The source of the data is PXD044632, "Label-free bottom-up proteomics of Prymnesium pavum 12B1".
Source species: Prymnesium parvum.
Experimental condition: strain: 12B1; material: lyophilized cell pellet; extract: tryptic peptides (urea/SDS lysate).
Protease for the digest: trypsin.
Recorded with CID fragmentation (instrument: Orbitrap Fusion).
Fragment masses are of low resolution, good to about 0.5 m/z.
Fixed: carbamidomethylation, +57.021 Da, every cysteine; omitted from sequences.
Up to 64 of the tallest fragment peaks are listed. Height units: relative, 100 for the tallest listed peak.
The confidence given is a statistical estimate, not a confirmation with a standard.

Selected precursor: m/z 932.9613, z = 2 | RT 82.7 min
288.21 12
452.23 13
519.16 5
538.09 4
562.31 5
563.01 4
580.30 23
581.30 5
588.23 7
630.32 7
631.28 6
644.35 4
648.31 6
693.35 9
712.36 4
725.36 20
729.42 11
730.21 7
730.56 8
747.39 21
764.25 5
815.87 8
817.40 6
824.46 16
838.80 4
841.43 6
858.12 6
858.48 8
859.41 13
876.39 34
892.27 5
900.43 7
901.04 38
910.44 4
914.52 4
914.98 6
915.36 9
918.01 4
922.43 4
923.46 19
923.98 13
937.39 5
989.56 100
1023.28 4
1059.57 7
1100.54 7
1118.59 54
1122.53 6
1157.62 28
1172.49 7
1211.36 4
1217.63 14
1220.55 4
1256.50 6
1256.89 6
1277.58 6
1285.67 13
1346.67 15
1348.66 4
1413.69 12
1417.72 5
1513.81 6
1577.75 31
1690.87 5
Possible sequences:
1. SFVNAEVEPQALQYNR, firm, 99%
PTMs: none; Theoretical neutral mass: 1863.9115 Da; Error: -1.9 ppm; Bonds covered: 10 of 15; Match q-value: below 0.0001; Protein: Isovaleryl-CoA dehydrogenase (AB1Y20_014616, A0AB34IB45); Measured neutral mass: 1863.908 Da
Fragment assignments:
288.21 12 unassigned
452.23 13 y(3)
519.16 5 b(5)
538.09 4 unassigned
562.31 5 y(4)-H2O
563.01 4 unassigned
580.30 23 y(4)
581.30 5 y(4) M+1
588.23 7 unassigned
630.32 7 b(6)-H2O
631.28 6 unassigned
644.35 4 unassigned
648.31 6 b(6)
693.35 9 y(5)
712.36 4 unassigned
725.36 20 unassigned
729.42 11 b(7)-H2O
730.21 7 unassigned
730.56 8 unassigned
747.39 21 b(7)
764.25 5 unassigned
815.87 8 y(14)(2+)
817.40 6 unassigned
824.46 16 unassigned
838.80 4 unassigned
841.43 6 unassigned
858.12 6 unassigned
858.48 8 b(8)-H2O
859.41 13 b(8)-NH3
876.39 34 b(8)
892.27 5 unassigned
900.43 7 unassigned
901.04 38 unassigned
910.44 4 unassigned
914.52 4 unassigned
914.98 6 unassigned
915.36 9 unassigned
918.01 4 unassigned
922.43 4 unassigned
923.46 19 unassigned
923.98 13 precursor-H2O(2+)
937.39 5 unassigned
989.56 100 y(8)
1023.28 4 unassigned
1059.57 7 unassigned
1100.54 7 y(9)-H2O
1118.59 54 y(9)
1122.53 6 unassigned
1157.62 28 unassigned
1172.49 7 b(11)
1211.36 4 unassigned
1217.63 14 y(10)
1220.55 4 unassigned
1256.50 6 unassigned
1256.89 6 unassigned
1277.58 6 unassigned
1285.67 13 b(12)
1346.67 15 y(11)
1348.66 4 unassigned
1413.69 12 b(13)
1417.72 5 y(12)
1513.81 6 y(13)-H2O
1577.75 31 unassigned
1690.87 5 b(15)